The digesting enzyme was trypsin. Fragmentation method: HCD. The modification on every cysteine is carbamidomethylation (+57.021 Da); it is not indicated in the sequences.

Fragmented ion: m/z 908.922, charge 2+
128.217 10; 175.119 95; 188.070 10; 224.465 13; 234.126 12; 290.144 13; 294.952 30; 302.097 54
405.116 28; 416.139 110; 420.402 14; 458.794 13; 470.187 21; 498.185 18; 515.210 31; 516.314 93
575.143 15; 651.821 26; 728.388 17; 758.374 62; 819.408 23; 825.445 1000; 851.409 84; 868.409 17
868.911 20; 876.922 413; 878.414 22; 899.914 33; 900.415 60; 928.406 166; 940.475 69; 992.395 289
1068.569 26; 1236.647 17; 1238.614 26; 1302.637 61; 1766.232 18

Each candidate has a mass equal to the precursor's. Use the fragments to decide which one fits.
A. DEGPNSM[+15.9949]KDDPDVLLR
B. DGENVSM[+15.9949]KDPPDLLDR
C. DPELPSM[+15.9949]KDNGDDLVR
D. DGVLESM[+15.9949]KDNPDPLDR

Option B, DGENVSM[+15.9949]KDPPDLLDR.

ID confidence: 0.99
Marked peaks:
| m/z | ion |
|---|---|
| 175.119 | y1 |
| 290.144 | y2 |
| 516.314 | y4 |
| 728.388 | y6 |
| 825.445 | y7 |
| 940.475 | y8 |
| 1068.569 | y9 |
| 1302.637 | y11 |
| 651.821 | y11^2 |
| 758.374 | y13^2 |
| 851.409 | y15^2 |
| 302.097 | b3 |
| 416.139 | b4 |
| 515.210 | b5 |
| 992.395 | b9 |
| 819.408 | y15-64^2 |
| 498.185 | b5-17 |
| 928.406 | b9-64 |
| 876.922 | prec-64^2 |
| 899.914 | prec-18^2 |
| 900.415 | prec-17^2 |